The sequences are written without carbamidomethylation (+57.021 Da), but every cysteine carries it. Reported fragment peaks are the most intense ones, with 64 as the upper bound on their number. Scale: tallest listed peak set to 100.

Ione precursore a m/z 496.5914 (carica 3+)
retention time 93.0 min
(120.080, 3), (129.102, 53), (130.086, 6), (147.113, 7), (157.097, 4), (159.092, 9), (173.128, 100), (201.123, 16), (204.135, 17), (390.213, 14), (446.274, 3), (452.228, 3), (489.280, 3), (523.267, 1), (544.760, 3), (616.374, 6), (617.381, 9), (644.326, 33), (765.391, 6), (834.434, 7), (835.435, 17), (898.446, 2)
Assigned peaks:
y1+ +K 147.113
y2+ +G 204.135
y3+ +W 390.213
y4+ +V 489.280
y6+ +FE 765.391
y9++ +DHA 544.760
y11++ +AK 644.326
b2+ +TV 201.123
y1-H2O+ 129.102
y1-NH3+ 130.086
a2+ 173.128
internal AKDH 452.228
immonium F 120.080
immonium W 159.092
Candidate: TVAKDHAFEVWGK (confidence 99%)
Modifications: none
Formula: C69H102N18O19
Calculated monoisotopic mass: 1486.7569 Da
Precursor mass error: -3.0 ppm
Share of listed intensity explained: 85%
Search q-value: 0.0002
Protein: TIGR04255 family protein (PP_0018, Q88RW1)
Protein's organism: Pseudomonas putida
Measured neutral mass: 1486.752 Da
Residues whose order the peaks leave open: T1-V2, A3-K4, D5-A7, F8-E9

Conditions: The sample was prepared from Pseudomonas putida KT2440. The sample: strain: PaW85 (KT2440 isogenic); material: whole cells; genotype: wild type; medium: M9 glucose + casamino acids; time: mid-log phase. Digested with trypsin. Acquisition was done on LTQ Orbitrap XL.